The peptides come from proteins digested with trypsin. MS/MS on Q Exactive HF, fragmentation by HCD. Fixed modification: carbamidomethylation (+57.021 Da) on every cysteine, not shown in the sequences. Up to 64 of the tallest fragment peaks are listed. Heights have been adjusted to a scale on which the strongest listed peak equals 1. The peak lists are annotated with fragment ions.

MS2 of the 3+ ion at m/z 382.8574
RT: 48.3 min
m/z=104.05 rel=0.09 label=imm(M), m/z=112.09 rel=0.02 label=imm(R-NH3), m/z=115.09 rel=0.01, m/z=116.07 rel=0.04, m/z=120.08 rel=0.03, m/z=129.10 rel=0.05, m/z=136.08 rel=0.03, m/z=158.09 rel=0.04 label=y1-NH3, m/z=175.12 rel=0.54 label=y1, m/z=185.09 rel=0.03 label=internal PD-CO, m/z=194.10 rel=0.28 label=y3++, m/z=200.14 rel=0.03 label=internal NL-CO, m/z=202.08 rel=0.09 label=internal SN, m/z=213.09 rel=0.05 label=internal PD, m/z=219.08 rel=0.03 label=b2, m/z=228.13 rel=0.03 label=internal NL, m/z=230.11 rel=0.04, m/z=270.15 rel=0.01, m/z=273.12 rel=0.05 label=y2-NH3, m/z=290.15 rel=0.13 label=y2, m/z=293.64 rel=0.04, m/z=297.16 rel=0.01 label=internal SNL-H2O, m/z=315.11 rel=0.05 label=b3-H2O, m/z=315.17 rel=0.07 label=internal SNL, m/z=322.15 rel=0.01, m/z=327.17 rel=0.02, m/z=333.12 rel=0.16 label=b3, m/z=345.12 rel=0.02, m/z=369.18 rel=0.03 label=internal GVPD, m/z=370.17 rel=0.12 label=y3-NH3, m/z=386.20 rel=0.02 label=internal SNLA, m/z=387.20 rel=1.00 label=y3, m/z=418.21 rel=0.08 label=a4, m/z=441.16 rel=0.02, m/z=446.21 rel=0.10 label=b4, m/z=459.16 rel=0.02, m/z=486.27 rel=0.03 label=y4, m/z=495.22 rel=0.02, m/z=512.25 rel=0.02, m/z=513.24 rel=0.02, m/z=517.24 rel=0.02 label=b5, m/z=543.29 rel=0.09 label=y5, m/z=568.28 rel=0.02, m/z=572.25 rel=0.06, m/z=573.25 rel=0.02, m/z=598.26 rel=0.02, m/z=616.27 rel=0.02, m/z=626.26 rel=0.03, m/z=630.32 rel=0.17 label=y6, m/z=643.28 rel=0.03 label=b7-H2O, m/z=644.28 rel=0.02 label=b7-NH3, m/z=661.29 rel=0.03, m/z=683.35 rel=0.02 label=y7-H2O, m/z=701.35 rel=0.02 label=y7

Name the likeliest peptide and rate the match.
MSNLASGVPDR, high

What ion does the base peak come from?
Peak at m/z 387.20, assigned y3: the last 3 residues (PDR), charge 1+.